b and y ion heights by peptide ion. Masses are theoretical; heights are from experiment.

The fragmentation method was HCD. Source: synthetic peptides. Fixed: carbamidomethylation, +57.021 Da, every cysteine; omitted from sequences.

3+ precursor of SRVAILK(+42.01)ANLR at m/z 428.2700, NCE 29
175.119 ... 10 y1; 244.140 ... 3 b2; 288.203 ... 6 y2; 322.198 ... 11 y5++; 343.209 ... 3 b3;
378.740 ... 6 y6++; 402.246 ... 22 y3; 405.763 ... 1 b7++; 414.246 ... 33 b4; 473.283 ... 100 y4;
527.330 ... 63 b5; 640.414 ... 21 b6; 643.389 ... 61 y5; 756.473 ... 19 y6; 810.520 ... 5 b7

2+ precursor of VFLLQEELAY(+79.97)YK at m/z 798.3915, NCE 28
147.113 ... 5 y1; 247.144 ... 100 b2; 310.176 ... 15 y2; 360.228 ... 68 b3; 473.312 ... 9 b4;
553.206 ... 31 y3; 562.239 ... 6 y8++; 601.371 ... 4 b5; 618.781 ... 7 y9++; 624.243 ... 28 y4;
675.323 ... 6 y10++; 730.413 ... 3 b6; 737.327 ... 23 y5; 748.857 ... 3 y11++; 859.456 ... 4 b7;
866.370 ... 21 y6; 972.540 ... 2 b8; 995.412 ... 40 y7; 1043.577 ... 2 b9; 1123.471 ... 12 y8;
1236.555 ... 65 y9; 1349.639 ... 37 y10; 1496.707 ... 3 y11

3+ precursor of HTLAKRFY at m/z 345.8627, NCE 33
182.081 ... 22 y1; 239.114 ... 100 b2; 329.150 ... 6 y2; 342.695 ... 8 y5++; 352.198 ... 24 b3;
354.219 ... 16 b6++; 399.237 ... 4 y6++; 423.235 ... 8 b4; 427.753 ... 20 b7++; 449.761 ... 3 y7++;
485.251 ... 68 y3; 613.346 ... 61 y4; 684.383 ... 76 y5

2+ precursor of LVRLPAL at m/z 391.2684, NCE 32
132.102 ... 48 y1; 203.139 ... 3 y2; 213.160 ... 6 b2; 241.676 ... 15 b4++; 290.202 ... 31 b5++;
300.192 ... 13 y3; 325.721 ... 3 b6++; 369.261 ... 65 b3; 413.276 ... 3 y4; 482.345 ... 100 b4;
569.377 ... 66 y5; 579.398 ... 4 b5; 650.435 ... 83 b6; 668.445 ... 49 y6

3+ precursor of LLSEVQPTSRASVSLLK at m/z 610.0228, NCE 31
147.113 ... 7 y1; 227.175 ... 16 b2; 260.197 ... 7 y2; 314.207 ... 2 b3; 373.281 ... 1 y3;
460.313 ... 3 y4; 579.846 ... 17 y11++; 643.875 ... 10 y12++; 693.409 ... 16 y13++; 757.930 ... 10 y14++;
801.446 ... 100 y15++; 857.989 ... 12 y16++; 1158.684 ... 12 y11; 1286.743 ... 1 y12; 1455.780 ... 3 b14

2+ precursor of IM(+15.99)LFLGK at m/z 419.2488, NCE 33
147.113 ... 40 y1; 204.134 ... 100 y2; 261.127 ... 75 b2; 317.218 ... 94 y3; 362.707 ... 3 y6++;
374.211 ... 20 b3; 464.287 ... 65 y4; 521.279 ... 7 b4; 577.371 ... 82 y5; 724.406 ... 67 y6

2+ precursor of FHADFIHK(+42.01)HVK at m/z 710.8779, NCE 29
147.113 ... 9 y1; 246.181 ... 8 y2; 285.135 ... 100 b2; 356.172 ... 25 b3; 383.240 ... 16 y3;
471.199 ... 16 b4; 519.761 ... 3 b8++; 553.346 ... 18 y4; 568.814 ... 15 y9++; 588.291 ... 32 b9++;
618.267 ... 11 b5; 637.344 ... 54 y10++; 637.825 ... 30 b10++; 690.405 ... 27 y5; 731.351 ... 12 b6;
803.489 ... 8 y6; 868.410 ... 4 b7; 950.557 ... 20 y7; 1038.516 ... 13 b8; 1065.584 ... 32 y8;
1136.621 ... 96 y9; 1175.574 ... 9 b9

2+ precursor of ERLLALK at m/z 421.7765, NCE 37
147.113 ... 43 y1; 260.197 ... 8 y2; 286.151 ... 17 b2; 331.234 ... 3 y3; 399.235 ... 17 b3;
444.318 ... 1 y4; 512.319 ... 40 b4; 583.356 ... 100 b5; 696.440 ... 12 b6

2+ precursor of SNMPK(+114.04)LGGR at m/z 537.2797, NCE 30
175.119 ... 2 y1; 202.082 ... 69 b2; 232.140 ... 2 y2; 289.162 ... 11 y3; 333.123 ... 5 b3;
371.222 ... 72 y6++; 402.246 ... 11 y4; 436.742 ... 23 y7++; 493.764 ... 2 y8++; 644.384 ... 8 y5;
741.437 ... 100 y6; 785.397 ... 1 b6; 872.477 ... 18 y7

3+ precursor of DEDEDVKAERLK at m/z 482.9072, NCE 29
147.113 ... 6 y1; 245.077 ... 19 b2; 308.692 ... 2 y5++; 360.104 ... 9 b3; 372.740 ... 5 y6++;
416.298 ... 1 y3; 422.274 ... 19 y7++; 479.788 ... 9 y8++; 544.309 ... 15 y9++; 601.822 ... 100 y10++;
604.173 ... 1 b5; 616.378 ... 10 y5; 666.344 ... 7 y11++; 744.473 ... 4 y6

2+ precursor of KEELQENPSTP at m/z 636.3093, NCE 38
116.071 ... 100 y1; 217.118 ... 25 y2; 258.145 ... 6 b2; 314.669 ... 2 b5++; 379.190 ... 1 b6++;
387.187 ... 7 b3; 401.203 ... 2 y4; 436.211 ... 1 b7++; 500.271 ... 10 b4; 628.330 ... 12 b5;
757.373 ... 18 b6; 871.416 ... 29 b7; 968.468 ... 2 b8; 1055.500 ... 2 b9; 1156.548 ... 1 b10

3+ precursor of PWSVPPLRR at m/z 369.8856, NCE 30
175.119 ... 20 y1; 271.182 ... 9 y4++; 284.139 ... 8 b2; 319.708 ... 100 y5++; 369.243 ... 8 y6++;
371.171 ... 2 b3; 412.759 ... 44 y7++; 444.304 ... 1 y3; 470.240 ... 1 b4; 505.798 ... 76 y8++;
541.357 ... 14 y4; 638.410 ... 30 y5; 737.478 ... 1 y6; 824.510 ... 4 y7

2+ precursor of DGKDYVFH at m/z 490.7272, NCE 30
156.077 ... 100 y1; 173.056 ... 2 b2; 283.142 ... 12 y4++; 301.151 ... 7 b3; 303.145 ... 38 y2;
402.214 ... 10 y3; 404.703 ... 16 y6++; 416.178 ... 14 b4; 433.214 ... 44 y7++; 565.277 ... 17 y4;
579.241 ... 7 b5; 678.309 ... 14 b6; 680.304 ... 41 y5; 808.399 ... 4 y6; 825.378 ... 10 b7;
865.420 ... 2 y7

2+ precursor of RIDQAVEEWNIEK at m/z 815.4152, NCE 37
147.113 ... 25 y1; 270.192 ... 4 b2; 276.155 ... 25 y2; 342.195 ... 5 b6++; 385.219 ... 42 b3;
389.239 ... 12 y3; 406.717 ... 4 b7++; 471.238 ... 3 b8++; 503.282 ... 9 y4; 513.278 ... 9 b4;
564.278 ... 4 b9++; 584.315 ... 20 b5; 621.299 ... 3 b10++; 677.841 ... 3 b11++; 683.383 ... 34 b6;
689.362 ... 4 y5; 812.426 ... 44 b7; 818.404 ... 2 y6; 941.469 ... 100 b8; 947.447 ... 3 y7;
1127.548 ... 23 b9; 1241.591 ... 60 b10; 1354.675 ... 4 b11; 1483.718 ... 6 b12